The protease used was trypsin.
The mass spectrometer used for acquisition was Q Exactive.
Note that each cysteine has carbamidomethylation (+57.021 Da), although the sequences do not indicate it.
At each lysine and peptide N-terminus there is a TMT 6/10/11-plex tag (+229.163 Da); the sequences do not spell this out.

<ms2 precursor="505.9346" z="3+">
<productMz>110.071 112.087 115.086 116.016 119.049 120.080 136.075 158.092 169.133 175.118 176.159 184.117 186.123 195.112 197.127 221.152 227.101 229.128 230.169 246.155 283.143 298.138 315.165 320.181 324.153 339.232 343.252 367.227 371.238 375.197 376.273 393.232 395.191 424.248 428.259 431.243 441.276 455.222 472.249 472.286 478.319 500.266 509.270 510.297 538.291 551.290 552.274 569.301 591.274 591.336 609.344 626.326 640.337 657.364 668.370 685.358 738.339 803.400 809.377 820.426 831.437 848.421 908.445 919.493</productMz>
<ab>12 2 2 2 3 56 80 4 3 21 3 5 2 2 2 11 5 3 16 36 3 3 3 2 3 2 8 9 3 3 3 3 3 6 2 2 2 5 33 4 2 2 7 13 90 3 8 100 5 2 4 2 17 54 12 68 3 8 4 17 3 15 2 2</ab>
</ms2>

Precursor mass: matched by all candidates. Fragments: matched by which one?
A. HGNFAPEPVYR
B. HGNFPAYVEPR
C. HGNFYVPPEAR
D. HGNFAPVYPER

Answer: C

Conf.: 0.99
Peak assignments: 175.12 y1 | 246.16 y2 | 375.20 y3 | 472.25 y4 | 569.30 y5 | 668.37 y6 | 831.44 y7 | 367.23 b1 | 184.12 b1^2+ | 424.25 b2 | 538.29 b3 | 685.36 b4 | 848.42 b5 | 158.09 y1-17 | 229.13 y2-17 | 455.22 y4-17 | 551.29 y5-18 | 552.27 y5-17 | 339.23 a1 | 510.30 a3 | 657.36 a4 | 820.43 a5 | 169.13 int VP-28 | 195.11 int PP | 197.13 int VP | 227.10 int PE | 298.14 int PEA | 324.15 int PPE | 395.19 int PPEA | 110.07 imm H | 112.09 imm R-17 | 120.08 imm F | 136.08 imm Y | 230.17 cleaved tag